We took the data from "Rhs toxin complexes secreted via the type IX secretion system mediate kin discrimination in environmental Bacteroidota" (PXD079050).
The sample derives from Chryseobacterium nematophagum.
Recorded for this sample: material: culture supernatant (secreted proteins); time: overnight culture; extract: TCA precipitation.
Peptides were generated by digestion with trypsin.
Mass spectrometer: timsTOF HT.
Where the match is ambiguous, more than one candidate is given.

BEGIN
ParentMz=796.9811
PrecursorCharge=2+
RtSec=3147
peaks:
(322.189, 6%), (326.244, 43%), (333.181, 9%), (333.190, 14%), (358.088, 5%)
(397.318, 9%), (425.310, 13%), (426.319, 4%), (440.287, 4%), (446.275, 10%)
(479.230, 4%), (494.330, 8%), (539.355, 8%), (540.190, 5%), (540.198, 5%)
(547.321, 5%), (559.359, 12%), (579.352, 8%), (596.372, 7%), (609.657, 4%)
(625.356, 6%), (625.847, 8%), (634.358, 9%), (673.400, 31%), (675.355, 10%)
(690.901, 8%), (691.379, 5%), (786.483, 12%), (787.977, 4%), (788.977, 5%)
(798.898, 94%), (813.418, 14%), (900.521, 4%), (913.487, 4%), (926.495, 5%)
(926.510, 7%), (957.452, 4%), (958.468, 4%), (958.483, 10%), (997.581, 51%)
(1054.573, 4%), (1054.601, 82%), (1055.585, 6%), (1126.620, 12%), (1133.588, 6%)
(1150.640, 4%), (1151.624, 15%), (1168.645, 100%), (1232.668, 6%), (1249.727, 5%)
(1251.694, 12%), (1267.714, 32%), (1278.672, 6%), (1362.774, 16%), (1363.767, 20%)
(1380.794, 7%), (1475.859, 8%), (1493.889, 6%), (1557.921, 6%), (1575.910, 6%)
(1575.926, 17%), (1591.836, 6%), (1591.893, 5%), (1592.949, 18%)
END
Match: VLIVNGPNLNLLGTR
ID confidence: 99%
Next best: none
Mods: none | Molecular formula: C71H125N21O20 | Cleavages seen: 12 of 14 | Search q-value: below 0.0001 | From protein: 3-dehydroquinate dehydratase (aroQ, A0A3M7LG33) | Protein positions: 3-17 | Taxon: Chryseobacterium nematophagum | Measured neutral mass: 1591.948 Da | Order taken from the database: G13-R15
Peak labels: 326.24: b3, 333.19: y3, 397.32: a4, 425.31: b4, 440.29: internal-LIVN, 446.28: y4, 539.36: b5, 559.36: y5, 579.35: b6-NH3, 596.37: b6, 625.36: y12-H2O++, 625.85: y12-NH3++, 634.36: y12++, 673.40: y6, 690.90: y13++, 786.48: y7, 787.98: prec-H2O++, 900.52: y8, 997.58: y9, 1054.60: y10, 1150.64: y11-H2O, 1151.62: y11-NH3, 1168.65: y11, 1267.71: y12, 1362.77: y13-H2O, 1363.77: y13-NH3, 1380.79: y13, 1475.86: y14-H2O, 1493.89: y14, 1592.95: prec